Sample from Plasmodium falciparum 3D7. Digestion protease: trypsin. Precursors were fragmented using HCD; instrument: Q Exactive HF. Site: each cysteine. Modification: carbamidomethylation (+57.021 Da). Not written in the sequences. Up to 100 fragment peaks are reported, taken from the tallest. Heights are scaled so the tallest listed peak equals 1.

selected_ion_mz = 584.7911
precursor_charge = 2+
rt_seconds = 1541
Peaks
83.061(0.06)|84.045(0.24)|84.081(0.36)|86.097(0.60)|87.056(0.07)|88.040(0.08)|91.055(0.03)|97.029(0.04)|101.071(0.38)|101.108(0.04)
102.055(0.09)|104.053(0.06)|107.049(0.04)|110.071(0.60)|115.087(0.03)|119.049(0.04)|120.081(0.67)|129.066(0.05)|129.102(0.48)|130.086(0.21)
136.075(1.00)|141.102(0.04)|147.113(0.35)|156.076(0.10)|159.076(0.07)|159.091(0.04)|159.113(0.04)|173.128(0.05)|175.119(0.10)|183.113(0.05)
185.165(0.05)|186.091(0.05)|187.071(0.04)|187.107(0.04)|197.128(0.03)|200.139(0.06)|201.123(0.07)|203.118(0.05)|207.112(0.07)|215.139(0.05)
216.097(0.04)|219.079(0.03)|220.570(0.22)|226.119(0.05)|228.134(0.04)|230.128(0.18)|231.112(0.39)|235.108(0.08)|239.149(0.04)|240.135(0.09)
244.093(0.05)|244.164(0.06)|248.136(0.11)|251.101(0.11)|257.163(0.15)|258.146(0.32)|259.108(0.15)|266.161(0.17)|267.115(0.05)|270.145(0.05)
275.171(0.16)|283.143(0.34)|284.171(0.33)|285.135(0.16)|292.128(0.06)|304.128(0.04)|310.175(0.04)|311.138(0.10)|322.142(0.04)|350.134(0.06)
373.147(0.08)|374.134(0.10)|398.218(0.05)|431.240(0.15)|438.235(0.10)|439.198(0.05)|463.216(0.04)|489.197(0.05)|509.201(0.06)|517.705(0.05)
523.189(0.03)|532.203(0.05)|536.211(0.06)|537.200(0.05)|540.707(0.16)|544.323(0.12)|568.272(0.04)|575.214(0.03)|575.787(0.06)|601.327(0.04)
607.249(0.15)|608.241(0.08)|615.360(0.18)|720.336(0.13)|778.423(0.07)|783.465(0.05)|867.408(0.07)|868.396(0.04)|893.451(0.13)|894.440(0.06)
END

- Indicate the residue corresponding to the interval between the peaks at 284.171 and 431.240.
  Observed 147.069, residue mass 147.068, matched to phenylalanine (F).

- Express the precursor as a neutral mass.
  1167.568 Da = 2 × (m/z − 1.00728).

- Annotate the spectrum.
  84.045 = immonium Q-NH3, 84.081 = immonium K-NH3, 86.097 = immonium L/I, 88.040 = immonium D, 101.071 = a1, 101.108 = immonium K, 110.071 = immonium H, 120.081 = immonium F, 129.102 = y1-H2O, 130.086 = y1-NH3, 136.075 = immonium Y, 147.113 = y1, 207.112 = int. YA-CO, 235.108 = int. YA, 248.136 = a2, 259.108 = b2-NH3, 266.161 = y2-H2O, 284.171 = y2, 285.135 = int. FH, 350.134 = int. DYA, 373.147 = b3-H2O, 374.134 = b3-NH3, 398.218 = int. LFH, 431.240 = y3, 463.216 = int. DYAL, 536.211 = b4-H2O, 537.200 = b4-NH3, 544.323 = y4, 575.787 = precursor-H2O++, 607.249 = b5-H2O, 615.360 = y5, 720.336 = b6-H2O, 778.423 = y6, 867.408 = b7-H2O, 893.451 = y7

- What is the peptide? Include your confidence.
  QFDYALFHK
Posterior probability: 99%

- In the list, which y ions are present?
  y1, y2, y3, y4, y5, y6 and y7.

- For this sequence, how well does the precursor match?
  Against the calculated m/z of 584.7929, the error is -3.1 ppm.

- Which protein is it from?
  Rhoptry-associated protein 2 (PF3D7_0501600, Q8I484), residues 314 to 322.